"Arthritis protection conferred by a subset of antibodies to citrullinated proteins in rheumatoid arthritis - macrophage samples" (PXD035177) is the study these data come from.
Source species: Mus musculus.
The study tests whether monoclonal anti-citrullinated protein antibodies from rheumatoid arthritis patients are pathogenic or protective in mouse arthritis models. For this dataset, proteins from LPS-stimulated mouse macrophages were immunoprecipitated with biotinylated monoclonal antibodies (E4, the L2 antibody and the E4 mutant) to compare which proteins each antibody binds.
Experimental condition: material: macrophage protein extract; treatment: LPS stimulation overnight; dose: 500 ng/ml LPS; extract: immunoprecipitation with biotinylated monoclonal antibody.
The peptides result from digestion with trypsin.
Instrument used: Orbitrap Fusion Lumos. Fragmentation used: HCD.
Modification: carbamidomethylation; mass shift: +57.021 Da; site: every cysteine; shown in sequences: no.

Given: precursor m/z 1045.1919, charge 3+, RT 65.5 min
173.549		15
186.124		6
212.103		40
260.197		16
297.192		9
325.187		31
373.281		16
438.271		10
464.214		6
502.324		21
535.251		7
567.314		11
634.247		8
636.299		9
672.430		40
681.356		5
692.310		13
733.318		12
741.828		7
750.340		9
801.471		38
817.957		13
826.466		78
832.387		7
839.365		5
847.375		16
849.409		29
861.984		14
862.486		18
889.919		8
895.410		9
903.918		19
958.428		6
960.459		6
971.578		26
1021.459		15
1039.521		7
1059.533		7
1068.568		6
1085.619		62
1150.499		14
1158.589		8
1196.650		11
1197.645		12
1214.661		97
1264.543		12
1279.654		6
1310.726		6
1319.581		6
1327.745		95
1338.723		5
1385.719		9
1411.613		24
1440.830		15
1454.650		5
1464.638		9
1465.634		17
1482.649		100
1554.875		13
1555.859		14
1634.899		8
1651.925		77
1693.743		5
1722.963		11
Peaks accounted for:
| m/z | ion |
|---|---|
| 260.197 | y2 |
| 373.281 | y3 |
| 502.324 | y4 |
| 971.578 | y8 |
| 1085.619 | y9 |
| 1214.661 | y10 |
| 1327.745 | y11 |
| 1440.830 | y12 |
| 1554.875 | y13 |
| 1651.925 | y14 |
| 826.466 | y14^2+ |
| 1722.963 | y15 |
| 861.984 | y15^2+ |
| 464.214 | b4 |
| 535.251 | b5 |
| 636.299 | b6 |
| 750.340 | b7 |
| 849.409 | b8 |
| 1021.459 | b10 |
| 1150.499 | b11 |
| 1264.543 | b13 |
| 1411.613 | b14 |
| 1482.649 | b15 |
| 741.828 | b15^2+ |
| 1693.743 | b17 |
| 847.375 | b17^2+ |
| 903.918 | b18^2+ |
| 960.459 | b19^2+ |
| 1196.650 | y10-H2O |
| 1197.645 | y10-NH3 |
| 1310.726 | y11-NH3 |
| 1634.899 | y14-NH3 |
| 817.957 | y14-NH3^2+ |
| 733.318 | b7-NH3 |
| 832.387 | b8-NH3 |
| 1464.638 | b15-H2O |
| 1465.634 | b15-NH3 |
| 895.410 | b18-NH3^2+ |
| 1454.650 | a15 |
| 1039.521 | p-NH3^3+ |
| 186.124 | internal GK |
| 212.103 | internal PN |
| 325.187 | internal PNI |
| 438.271 | internal PNIL |
| 567.314 | internal PNILE |
| 681.356 | internal PNILEN |
| 862.486 | y15^2+ isotope |
Matches:
1. YGKDATNVGDEGGFAPNILENK[Formyl]EALELLK (very likely)
Calculated mass: 3132.5615 Da
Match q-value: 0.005
Order not fixed by the main ion series: Y1-D4, G9-D10, K22-L25, L28-K29